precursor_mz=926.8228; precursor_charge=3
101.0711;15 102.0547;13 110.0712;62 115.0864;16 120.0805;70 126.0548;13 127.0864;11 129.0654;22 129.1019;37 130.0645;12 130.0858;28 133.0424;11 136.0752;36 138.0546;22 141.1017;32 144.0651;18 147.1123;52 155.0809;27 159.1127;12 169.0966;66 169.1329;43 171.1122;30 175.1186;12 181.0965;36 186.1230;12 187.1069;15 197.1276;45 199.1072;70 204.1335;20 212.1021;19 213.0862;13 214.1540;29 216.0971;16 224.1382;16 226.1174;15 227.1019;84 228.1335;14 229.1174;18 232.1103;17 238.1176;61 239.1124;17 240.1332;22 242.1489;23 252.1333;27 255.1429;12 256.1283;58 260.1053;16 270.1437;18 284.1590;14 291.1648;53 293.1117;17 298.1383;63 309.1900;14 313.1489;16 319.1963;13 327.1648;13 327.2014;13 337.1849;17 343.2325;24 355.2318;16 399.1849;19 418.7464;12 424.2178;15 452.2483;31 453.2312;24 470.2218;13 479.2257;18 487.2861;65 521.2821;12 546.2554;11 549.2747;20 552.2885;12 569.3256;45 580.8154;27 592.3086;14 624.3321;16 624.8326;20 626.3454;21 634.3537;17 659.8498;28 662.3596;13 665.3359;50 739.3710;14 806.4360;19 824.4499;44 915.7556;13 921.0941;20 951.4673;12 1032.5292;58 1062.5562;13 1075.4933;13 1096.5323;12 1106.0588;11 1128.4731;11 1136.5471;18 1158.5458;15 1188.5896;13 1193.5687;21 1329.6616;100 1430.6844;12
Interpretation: QLLDVGPTPASVSALPEAPTAEFPVSGK
Conf.: 90%
Not ruled out: none close
Elemental formula: C125H200N30O41
Calculated monoisotopic mass: 2777.4487 Da
Explained intensity: 45%
Backbone bonds with an ion: 13 of 27
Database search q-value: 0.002
Protein match: Bm2970 (bma-vps-32.1, A0A0K0J890)
Taxon: Brugia malayi
Identified fragments: 101.0711: a(1); 102.0547: E immonium; 120.0805: F immonium; 129.1019: y(1)-H2O; 130.0858: y(1)-NH3; 147.1123: y(1); 186.1230: y(2)-H2O; 187.1069: y(2)-NH3; 204.1335: y(2); 214.1540: a(2); 224.1382: b(2)-H2O; 238.1176: GPT-H2O internal; 242.1489: b(2); 252.1333: TPA-H2O internal; 256.1283: GPT internal; 270.1437: TPA internal; 284.1590: PVS internal; 291.1648: y(3); 298.1383: PEA internal; 355.2318: b(3); 399.1849: EAPT internal; 452.2483: b(4)-H2O; 453.2312: b(4)-NH3; 487.2861: y(5); 546.2554: PTAEF internal; 552.2885: y(11)(2+); 569.3256: b(5); 626.3454: b(6); 634.3537: y(6); 665.3359: y(13)(2+); 806.4360: b(8)-H2O; 824.4499: b(8); 1032.5292: y(10); 1329.6616: y(13)

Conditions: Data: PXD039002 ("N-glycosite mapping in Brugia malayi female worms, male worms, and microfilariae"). The sample analysed here came from Brugia malayi. Experimental condition: material: microfilariae; time: microfilariae; treatment: PNGase F deglycosylation in 18O water; extract: total tryptic peptides (no enrichment). Protease used: trypsin. Mass spectrometer Q Exactive, fragmentation HCD.